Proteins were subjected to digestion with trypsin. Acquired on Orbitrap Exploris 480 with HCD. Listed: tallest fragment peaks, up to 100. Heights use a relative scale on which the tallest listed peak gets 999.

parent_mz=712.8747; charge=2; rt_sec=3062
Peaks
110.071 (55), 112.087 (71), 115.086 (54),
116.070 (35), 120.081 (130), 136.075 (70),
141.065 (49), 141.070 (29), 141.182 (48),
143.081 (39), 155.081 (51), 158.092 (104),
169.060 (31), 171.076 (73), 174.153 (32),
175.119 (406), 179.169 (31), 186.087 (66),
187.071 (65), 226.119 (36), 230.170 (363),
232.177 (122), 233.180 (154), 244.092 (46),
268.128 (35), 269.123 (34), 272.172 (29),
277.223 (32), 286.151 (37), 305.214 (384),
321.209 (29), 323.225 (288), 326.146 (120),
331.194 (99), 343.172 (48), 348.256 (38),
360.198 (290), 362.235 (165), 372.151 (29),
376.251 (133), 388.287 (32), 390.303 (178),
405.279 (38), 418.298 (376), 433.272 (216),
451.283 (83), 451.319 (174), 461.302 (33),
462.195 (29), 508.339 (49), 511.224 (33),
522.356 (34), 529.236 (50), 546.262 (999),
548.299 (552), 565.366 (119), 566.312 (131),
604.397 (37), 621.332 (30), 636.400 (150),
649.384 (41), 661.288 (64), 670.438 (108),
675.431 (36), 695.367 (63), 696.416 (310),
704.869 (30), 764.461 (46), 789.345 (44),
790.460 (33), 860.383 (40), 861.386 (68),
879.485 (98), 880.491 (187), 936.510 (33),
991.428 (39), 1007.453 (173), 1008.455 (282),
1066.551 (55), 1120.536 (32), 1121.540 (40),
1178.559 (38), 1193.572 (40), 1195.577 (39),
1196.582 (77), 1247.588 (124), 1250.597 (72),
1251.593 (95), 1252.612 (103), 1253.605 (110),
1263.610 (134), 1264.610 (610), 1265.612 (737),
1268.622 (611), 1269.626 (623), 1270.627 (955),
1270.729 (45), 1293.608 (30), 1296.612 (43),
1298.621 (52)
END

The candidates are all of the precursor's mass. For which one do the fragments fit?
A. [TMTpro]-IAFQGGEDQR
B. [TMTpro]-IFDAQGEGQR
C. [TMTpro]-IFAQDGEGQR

The answer is [TMTpro]-IFAQDGEGQR, option C. Counting the matched b and y ions gives 7 for A, 9 for B and 13 for C.

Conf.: firm, 99%
Fragment assignments: 546.262 y5, 175.119 y1, 305.214 cleaved tag, 418.298 b1, 360.198 y3, 390.303 a1, 1007.453 y9, 636.400 b3, 120.081 F immonium, 565.366 b2, 158.092 y1-NH3, 879.485 b5, 112.087 R-NH3 immonium, 661.288 y6, 529.236 y5-NH3, 343.172 y3-NH3, 764.461 b4, 244.092 internal GEG, 789.345 y7, 860.383 y8, 286.151 y2-NH3, 936.510 b6, 372.151 internal AQDG, 462.195 internal FAQD